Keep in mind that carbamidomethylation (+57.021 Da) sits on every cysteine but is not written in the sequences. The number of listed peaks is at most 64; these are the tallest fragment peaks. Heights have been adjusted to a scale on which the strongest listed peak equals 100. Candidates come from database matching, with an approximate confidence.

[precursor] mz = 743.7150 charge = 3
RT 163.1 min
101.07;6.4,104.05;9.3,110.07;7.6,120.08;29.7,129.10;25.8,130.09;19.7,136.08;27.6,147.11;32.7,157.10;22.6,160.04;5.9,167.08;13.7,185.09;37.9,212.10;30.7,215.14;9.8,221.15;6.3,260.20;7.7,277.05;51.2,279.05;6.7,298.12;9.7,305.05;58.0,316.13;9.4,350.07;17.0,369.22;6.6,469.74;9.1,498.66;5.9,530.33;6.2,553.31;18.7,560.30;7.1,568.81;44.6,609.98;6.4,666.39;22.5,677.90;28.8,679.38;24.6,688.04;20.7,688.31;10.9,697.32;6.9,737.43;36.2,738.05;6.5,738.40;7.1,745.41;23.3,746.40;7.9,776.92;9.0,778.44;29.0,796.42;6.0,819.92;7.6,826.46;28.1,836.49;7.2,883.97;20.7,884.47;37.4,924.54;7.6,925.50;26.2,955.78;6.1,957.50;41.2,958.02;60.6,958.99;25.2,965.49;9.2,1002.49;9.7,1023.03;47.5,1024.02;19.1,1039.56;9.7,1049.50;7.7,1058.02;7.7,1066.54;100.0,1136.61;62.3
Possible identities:
  PSMFDVSRELGSSVALYSRK, 0.99
Error: -1.2 ppm
Intensity explained: 49%
Residues the ladder does not order: S7-S13, Y17-R19
Explained peaks: y19++ (1066.54), y18++ (1023.03), y17++ (957.50), b2 (185.09), y16++ isotope (884.47), y6 (737.43), y1 (147.11), immonium F (120.08), y15++ (826.46), immonium Y (136.08), y1-H2O (129.10), a2 (157.10), y5 (666.39), y16++ (883.97), y1-NH3 (130.09), y4 (553.31), b2-H2O (167.08), b13-H2O++ (688.31), b3-H2O (298.12), b3 (316.13), immonium M (104.05), y14++ (776.92), y19-NH3++ (1058.02), y7 (836.49), b13++ (697.32), y6++ (369.22), precursor-NH3+++ (738.05)

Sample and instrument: Sample: Homo sapiens. Sample details: method: Q Exactive, LC-MS/MS. The digesting enzyme was trypsin. MS/MS fragmentation: HCD.